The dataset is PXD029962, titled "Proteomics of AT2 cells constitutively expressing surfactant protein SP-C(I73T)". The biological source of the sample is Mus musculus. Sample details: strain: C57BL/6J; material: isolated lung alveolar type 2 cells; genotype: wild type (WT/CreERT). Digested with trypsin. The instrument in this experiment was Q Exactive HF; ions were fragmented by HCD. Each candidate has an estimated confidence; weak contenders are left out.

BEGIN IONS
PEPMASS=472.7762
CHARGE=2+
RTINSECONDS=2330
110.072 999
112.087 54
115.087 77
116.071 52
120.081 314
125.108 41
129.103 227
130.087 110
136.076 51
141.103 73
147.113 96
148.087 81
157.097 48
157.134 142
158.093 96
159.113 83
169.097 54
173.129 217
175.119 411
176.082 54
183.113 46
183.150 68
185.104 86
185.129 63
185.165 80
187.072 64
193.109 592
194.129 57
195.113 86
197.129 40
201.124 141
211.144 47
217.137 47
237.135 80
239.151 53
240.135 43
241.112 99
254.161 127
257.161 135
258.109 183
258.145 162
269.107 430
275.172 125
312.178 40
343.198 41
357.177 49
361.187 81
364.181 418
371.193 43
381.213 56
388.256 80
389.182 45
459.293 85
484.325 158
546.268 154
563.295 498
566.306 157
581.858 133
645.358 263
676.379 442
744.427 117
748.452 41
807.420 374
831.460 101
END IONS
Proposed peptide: LSVGEAIQK - very strong, 99%
Formula: C41H73N11O14; Backbone bonds with an ion: 7 of 8; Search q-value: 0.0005; Source protein: Envoplakin (Evpl, Q9D952); Taxon: Mus musculus
Assigned peaks: 129.103 [y1-H2O], 130.087 [y1-NH3], 147.113 [y1], 173.129 [a2], 183.113 [b2-H2O], 201.124 [b2], 257.161 [y2-H2O], 258.145 [y2-NH3], 275.172 [y2], 388.256 [y3], 459.293 [y4], 645.358 [y6], 744.427 [y7], 831.460 [y8]